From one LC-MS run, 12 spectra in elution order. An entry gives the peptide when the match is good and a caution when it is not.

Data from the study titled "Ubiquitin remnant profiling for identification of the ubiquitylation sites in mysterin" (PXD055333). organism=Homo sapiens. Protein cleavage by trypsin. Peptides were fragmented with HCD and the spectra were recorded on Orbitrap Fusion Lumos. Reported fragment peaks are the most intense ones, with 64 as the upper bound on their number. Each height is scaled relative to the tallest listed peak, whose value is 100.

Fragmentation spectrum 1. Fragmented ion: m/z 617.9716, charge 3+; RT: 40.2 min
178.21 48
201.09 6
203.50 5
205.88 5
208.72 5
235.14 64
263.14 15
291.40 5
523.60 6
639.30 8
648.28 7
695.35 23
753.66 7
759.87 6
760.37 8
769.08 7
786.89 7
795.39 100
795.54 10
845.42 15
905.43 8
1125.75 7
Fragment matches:
y12(2+)	795.39
a2	235.14
y10(2+)	695.35
b2	263.14
y7	905.43
y11(2+) iso1	760.37
y5	648.28
y11(2+)	759.87
internal AE	201.09
First choice: YVAEIEK[GG]EKEENEK
Certainty: moderate, 75%
Alternative assignments: YVAEIEKEK[GG]EENEK (very low, 15%)
Too few site-determining ions to place the modification firmly.
Observed mass: 1850.893 Da

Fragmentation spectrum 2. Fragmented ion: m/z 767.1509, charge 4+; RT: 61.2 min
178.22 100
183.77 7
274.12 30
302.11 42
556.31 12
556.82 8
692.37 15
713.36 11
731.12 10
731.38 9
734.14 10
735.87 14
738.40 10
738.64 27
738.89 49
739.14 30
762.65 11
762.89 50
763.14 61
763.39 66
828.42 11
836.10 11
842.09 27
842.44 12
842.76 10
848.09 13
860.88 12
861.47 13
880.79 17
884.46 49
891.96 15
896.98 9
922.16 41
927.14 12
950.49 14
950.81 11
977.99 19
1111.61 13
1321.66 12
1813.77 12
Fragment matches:
p-NH3(4+) iso2	763.39
p-NH3(4+) iso1	763.14
p-NH3(4+)	762.89
y21(3+)	884.46
b2	302.11
y22(3+)	922.16
a2	274.12
b14(2+)	977.99
b20(3+)	880.79
y14(2+)	891.96
y8	861.47
y10	1111.61
y10(2+)	556.31
p-H2O(4+)	762.65
First choice: DWIKDRVEQIK[GG]EYHHLHQAVHAAK
Certainty: high, 85%
Alternative assignments: something unlisted (very low, 15%)
Formula: C137H209N43O38; Observed mass: 3064.574 Da

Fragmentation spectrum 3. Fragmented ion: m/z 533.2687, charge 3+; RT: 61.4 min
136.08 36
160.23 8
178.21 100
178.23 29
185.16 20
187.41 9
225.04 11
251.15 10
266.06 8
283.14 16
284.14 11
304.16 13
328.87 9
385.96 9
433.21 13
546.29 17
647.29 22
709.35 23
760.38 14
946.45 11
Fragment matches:
imm. Y	136.08
y10-NH3(2+)	709.35
y5	647.29
a2	283.14
y6	760.38
y7	946.45
First choice: YFK[GG]VWLYHDGR
Certainty: high, 90%
Alternative assignments: n/a
Formula: C77H104N20O18; Observed mass: 1596.784 Da

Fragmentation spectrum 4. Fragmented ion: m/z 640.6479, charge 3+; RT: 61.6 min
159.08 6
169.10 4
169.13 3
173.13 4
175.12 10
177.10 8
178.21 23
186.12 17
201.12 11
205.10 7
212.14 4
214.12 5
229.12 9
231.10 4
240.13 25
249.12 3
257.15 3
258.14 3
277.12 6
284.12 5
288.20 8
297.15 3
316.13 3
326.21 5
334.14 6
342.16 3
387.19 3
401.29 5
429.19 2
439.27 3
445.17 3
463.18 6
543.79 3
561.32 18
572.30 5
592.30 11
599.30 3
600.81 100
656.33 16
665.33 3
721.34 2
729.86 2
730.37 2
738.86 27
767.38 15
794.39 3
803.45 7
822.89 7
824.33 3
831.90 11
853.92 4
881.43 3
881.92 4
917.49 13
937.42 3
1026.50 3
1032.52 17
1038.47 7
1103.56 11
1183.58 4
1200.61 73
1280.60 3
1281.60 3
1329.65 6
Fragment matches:
y9(2+)	600.81
y9	1200.61
y11(2+)	738.86
b3-H2O	240.13
y4	561.32
y7	1032.52
y10-H2O(2+)	656.33
y12(2+)	767.38
y6	917.49
y13(2+)	831.90
y8	1103.56
y9-NH3(2+)	592.30
internal TV	201.12
y1	175.12
internal VE	229.12
y2	288.20
internal GF-CO	177.10
internal GF	205.10
y13-H2O(2+)	822.89
y5	803.45
internal EGF	334.14
y10	1329.65
b2	159.08
internal FE	277.12
internal EGFE	463.18
y3	401.29
internal PAD	284.12
internal TV-CO	173.13
y9-NH3	1183.58
internal PA	169.10
y10(2+)	665.33
internal EGF-H2O	316.13
b4	387.19
internal FE-CO	249.12
y14(2+)	881.43
b3	258.14
y11-H2O(2+)	729.86
First choice: GTVEGFEPADNK[GG]C[Carbamidomethyl]LLR
Certainty: very high, 99%
Alternative assignments: n/a
Formula: C81H130N24O28S; Observed mass: 1918.922 Da

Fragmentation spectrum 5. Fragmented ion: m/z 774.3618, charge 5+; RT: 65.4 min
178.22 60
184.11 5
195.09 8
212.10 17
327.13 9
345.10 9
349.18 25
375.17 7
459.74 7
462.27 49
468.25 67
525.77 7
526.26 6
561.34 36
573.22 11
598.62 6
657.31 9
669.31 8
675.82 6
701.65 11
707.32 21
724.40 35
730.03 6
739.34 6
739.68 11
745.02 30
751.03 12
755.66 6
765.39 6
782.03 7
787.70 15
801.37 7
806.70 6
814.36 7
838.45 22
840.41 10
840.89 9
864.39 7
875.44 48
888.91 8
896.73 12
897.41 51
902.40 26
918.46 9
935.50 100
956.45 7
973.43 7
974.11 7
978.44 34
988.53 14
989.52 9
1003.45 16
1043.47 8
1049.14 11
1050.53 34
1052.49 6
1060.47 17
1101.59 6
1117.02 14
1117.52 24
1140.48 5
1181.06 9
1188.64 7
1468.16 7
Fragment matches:
y8	935.50
y8(2+)	468.25
b15(2+)	897.41
y4	462.27
y5	561.34
y6	724.40
b26(3+)	978.44
y9	1050.53
b19(3+)	745.02
b24(3+)	902.40
y3	349.18
b19(2+) iso1	1117.52
y7	838.45
b18(3+)	707.32
b18(2+)	1060.47
internal NP	212.10
b17(2+)	1003.45
b20(3+)	787.70
b19(2+)	1117.02
b14(2+)	840.41
b20(2+)	1181.06
y8-NH3	918.46
internal GGDD	345.10
b5	657.31
internal NPD	327.13
b17(3+)	669.31
b15-NH3(2+)	888.91
b2	195.09
y9(2+)	525.77
y8-NH3(2+)	459.74
internal PNY	375.17
b21(3+)	806.70
b15(3+)	598.62
b11(2+)	675.82
internal NP-CO	184.11
First choice: HGGYK[GG]PSDEHKTDLNPDNLQGGDDLDPNYVLSSR
Certainty: moderate, 70%
Alternative assignments: HGGYKPSDEHK[GG]TDLNPDNLQGGDDLDPNYVLSSR (very low, 25%)
Too few site-determining ions to place the modification firmly.
Observed mass: 3866.773 Da

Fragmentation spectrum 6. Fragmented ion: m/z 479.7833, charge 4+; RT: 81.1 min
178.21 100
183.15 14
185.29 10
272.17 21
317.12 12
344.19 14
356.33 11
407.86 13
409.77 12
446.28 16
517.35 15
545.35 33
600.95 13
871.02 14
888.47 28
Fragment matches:
b5	545.35
y6	888.47
y2	272.17
b4	446.28
a5	517.35
First choice: KFGIVLSAVITK[GG]SWPR
Certainty: high, 90%
Alternative assignments: n/a
Formula: C90H146N24O22; Observed mass: 1915.104 Da

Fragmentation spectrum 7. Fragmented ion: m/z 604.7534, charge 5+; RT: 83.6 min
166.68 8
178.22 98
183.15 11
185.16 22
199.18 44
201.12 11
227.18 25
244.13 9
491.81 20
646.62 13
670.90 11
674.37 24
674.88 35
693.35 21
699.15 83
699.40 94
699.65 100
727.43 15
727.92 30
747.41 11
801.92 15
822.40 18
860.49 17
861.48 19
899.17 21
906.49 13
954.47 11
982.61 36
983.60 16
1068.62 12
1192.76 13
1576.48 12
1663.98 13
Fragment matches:
b11-H2O(2+)	699.40
a2	199.18
y8	982.61
b2	227.18
y8(2+)	491.81
y16(2+)	983.60
y10	1192.76
First choice: LIVIEEK[GG]DVVYKHFPIPLINRLEK
Certainty: low, 55%
Alternative assignments: LIVIEEKDVVYK[GG]HFPIPLINRLEK (very low, 5%); something unlisted (low, 40%)
Too few site-determining ions to place the modification firmly.
Observed mass: 3018.731 Da

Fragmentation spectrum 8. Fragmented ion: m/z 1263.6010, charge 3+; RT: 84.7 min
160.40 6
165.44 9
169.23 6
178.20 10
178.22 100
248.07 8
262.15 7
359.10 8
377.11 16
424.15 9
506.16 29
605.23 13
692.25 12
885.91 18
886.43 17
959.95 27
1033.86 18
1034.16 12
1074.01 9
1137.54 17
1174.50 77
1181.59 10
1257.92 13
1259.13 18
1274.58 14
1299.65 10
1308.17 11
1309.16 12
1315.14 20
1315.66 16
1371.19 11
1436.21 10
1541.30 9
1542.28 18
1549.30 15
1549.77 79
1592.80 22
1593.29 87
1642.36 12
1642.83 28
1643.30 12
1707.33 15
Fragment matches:
y11	1174.50
b4	506.16
y28(2+)	1592.80
b27(2+)	1542.28
y17(2+)	885.91
b3	377.11
y27(2+)	1549.30
b11	1274.58
b5	605.23
p-NH3(3+)	1257.92
b6	692.25
y24(2+)	1371.19
b22(2+)	1308.17
b22-NH3(2+)	1299.65
b2	248.07
b3-H2O	359.10
y2	262.15
First choice: C[Carbamidomethyl]SEEVSPMQLIK[GG]QNIFGPSQKVPGGEQEDAESR
Certainty: moderate, 70%
Alternative assignments: C[Carbamidomethyl]SEEVSPMQLIKQNIFGPSQK[GG]VPGGEQEDAESR (very low, 20%)
Too few site-determining ions to place the modification firmly.
Observed mass: 3787.781 Da

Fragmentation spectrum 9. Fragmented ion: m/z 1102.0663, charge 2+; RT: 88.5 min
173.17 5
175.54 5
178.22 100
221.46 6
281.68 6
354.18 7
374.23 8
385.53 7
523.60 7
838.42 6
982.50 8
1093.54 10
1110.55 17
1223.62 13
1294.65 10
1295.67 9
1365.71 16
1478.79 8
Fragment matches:
y10	1110.55
y13	1365.71
y11	1223.62
p-NH3(2+)	1093.54
y12	1294.65
y14	1478.79
y9	982.50
b2	354.18
b6	838.42
First choice: [Gln->pyro-Glu]-QK[GG]LEELAALQTLC[Carbamidomethyl]SSSISK
Certainty: high, 90%
Alternative assignments: n/a
Formula: C93H159N25O34S; Observed mass: 2202.118 Da

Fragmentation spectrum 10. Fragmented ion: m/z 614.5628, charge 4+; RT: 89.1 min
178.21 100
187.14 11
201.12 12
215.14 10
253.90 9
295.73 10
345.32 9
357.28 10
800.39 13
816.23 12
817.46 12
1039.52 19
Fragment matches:
y9	1039.52
y6	800.39
b2	201.12
First choice: SLAK[GG]TIVADAM[Oxidation]QGPAAYSDLFR
Certainty: low, 60%
Alternative assignments: something unlisted (low, 40%)
Observed mass: 2454.222 Da

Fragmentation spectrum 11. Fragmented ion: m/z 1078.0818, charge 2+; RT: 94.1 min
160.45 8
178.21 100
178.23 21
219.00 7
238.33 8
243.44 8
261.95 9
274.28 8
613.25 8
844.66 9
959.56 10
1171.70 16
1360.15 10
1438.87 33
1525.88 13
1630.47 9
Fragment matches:
y13	1438.87
y10	1171.70
y14	1525.88
y8	959.56
b6-NH3	613.25
First choice: NAGNC[Carbamidomethyl]LSPAVIVGLLK[GG]EASK
Certainty: low, 50%
Alternative assignments: NAGNC[Carbamidomethyl]LSPAVIVGLLKEASK[GG] (very low, 5%); something unlisted (low, 45%)
Too few site-determining ions to place the modification firmly.
Observed mass: 2154.149 Da

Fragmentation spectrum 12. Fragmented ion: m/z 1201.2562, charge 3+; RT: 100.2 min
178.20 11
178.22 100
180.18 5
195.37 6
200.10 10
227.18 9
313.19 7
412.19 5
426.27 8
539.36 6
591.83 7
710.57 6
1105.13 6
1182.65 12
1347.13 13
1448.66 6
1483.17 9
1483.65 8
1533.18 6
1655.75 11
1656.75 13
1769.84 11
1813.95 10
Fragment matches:
y12 iso1	1656.75
y12	1655.75
b2	227.18
b4	426.27
b5	539.36
First choice: LIAQIVASDPDFYSEAILGK[GG]TNQEYC[Carbamidomethyl]DWIK
Certainty: low, 55%
Alternative assignments: something unlisted (low, 45%)
Observed mass: 3600.747 Da